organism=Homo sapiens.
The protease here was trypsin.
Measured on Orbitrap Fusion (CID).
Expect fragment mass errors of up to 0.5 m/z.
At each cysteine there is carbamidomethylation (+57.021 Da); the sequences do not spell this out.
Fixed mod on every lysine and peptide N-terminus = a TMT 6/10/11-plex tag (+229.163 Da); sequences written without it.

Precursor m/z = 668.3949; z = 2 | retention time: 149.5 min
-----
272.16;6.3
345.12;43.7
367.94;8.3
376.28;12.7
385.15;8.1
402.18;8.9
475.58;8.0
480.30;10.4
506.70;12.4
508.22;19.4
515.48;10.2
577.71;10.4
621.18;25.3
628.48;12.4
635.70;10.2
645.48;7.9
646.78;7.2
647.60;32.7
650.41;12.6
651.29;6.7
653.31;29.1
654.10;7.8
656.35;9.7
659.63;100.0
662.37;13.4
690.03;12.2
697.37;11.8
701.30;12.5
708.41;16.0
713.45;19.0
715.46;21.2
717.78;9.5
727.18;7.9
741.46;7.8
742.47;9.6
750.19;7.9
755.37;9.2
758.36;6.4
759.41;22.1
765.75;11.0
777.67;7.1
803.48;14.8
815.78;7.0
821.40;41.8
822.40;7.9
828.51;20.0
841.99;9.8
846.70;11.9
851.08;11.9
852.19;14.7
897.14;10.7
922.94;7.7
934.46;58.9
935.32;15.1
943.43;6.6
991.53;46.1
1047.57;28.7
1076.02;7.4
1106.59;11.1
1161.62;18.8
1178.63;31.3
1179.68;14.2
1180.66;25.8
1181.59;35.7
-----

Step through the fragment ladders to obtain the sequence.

The neutral mass of the precursor (m/z 668.3949, 2+) is 1334.775 Da.

Series: y; read from: C-terminus; start: water plus a proton (19.018):
y ion 402.18: +383.16 = an unread stretch
y ion 628.48: +226.30 = tentatively E + P, or L/I + L/I, order unknown
y ion 715.46: +86.98 = S
y ion 828.51: +113.05 = L/I
y ion 991.53: +163.02 = Y
From the last y ion up to MH+: 344.25 = D with the terminal +229.16

Start at 1.007 (a proton) and follow the b series from the N-terminus:
b1 345.12: +344.11 = D with the terminal +229.16
b2 508.22: +163.10 = Y
b3 621.18: +112.96 = L/I
b4 708.41: +87.23 = S
b5 821.40: +112.99 = L/I
b6 934.46: +113.06 = L/I
b7 1047.57: +113.11 = L/I
b8 1161.62: +114.05 = N
What remains between the final b ion and the whole peptide (MH+, less water)? 156.15 = R

Peptide matched to the spectrum: DYLSLILNR, computed mass 1334.776 Da. The steps do not tell L from I, so the letters chosen there are not shown by the ladders.

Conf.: very strong, 99%
Fragment annotation:
659.63 → prec-H2O^2+
934.46 → b(6)
991.53 → y(8)
345.12 → b(1)
821.40 → b(5)
1047.57 → b(7)
621.18 → b(3)
715.46 → y(6)
828.51 → y(7)
508.22 → b(2)
1161.62 → b(8)
708.41 → b(4)
935.32 → b(6) M+1
803.48 → b(5)-H2O
628.48 → y(5)
697.37 → y(6)-H2O
480.30 → a(2)
402.18 → y(3)
385.15 → y(3)-NH3
822.40 → b(5) M+1
272.16 → y(2)-NH3